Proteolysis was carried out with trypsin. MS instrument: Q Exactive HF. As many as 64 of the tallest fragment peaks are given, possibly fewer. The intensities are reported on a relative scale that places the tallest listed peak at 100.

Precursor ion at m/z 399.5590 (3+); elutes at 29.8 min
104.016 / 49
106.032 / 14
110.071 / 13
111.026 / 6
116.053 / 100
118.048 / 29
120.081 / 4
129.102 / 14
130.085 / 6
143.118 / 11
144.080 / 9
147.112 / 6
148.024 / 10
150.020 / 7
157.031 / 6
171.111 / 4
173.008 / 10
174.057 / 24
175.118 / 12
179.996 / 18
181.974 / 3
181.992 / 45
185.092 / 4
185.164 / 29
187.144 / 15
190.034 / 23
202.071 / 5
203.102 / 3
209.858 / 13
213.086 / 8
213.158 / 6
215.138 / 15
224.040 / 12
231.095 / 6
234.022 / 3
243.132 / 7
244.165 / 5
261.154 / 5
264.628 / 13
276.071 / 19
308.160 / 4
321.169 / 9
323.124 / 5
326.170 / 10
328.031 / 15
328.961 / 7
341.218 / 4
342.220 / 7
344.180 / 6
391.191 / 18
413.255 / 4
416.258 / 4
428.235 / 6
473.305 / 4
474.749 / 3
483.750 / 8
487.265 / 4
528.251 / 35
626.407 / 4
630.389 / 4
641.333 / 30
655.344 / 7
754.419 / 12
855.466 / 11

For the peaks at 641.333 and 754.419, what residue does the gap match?
The match is leucine or isoleucine (L/I): gap 113.086, residue mass 113.084.

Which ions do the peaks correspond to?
[(175.118, "y1+ +R"), (391.191, "y3+ +SE"), (528.251, "y4+ +H"), (264.628, "y4++"), (641.333, "y5+ +L"), (321.169, "y5++"), (754.419, "y6+ +I"), (855.466, "y7+ +T"), (428.235, "y7++"), (213.158, "b2+ +VL"), (483.750, "y8-H2O++"), (185.164, "a2+"), (326.170, "internal LET-H2O"), (344.180, "internal LET"), (110.071, "H immonium")]

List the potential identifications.
VLETILHSER
Assignment confidence: 0.99
Competing matches: n/a

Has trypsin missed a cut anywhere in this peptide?
None were missed.

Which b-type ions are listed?
b2.

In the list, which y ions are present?
y1, y3, y4, y5, y6 and y7.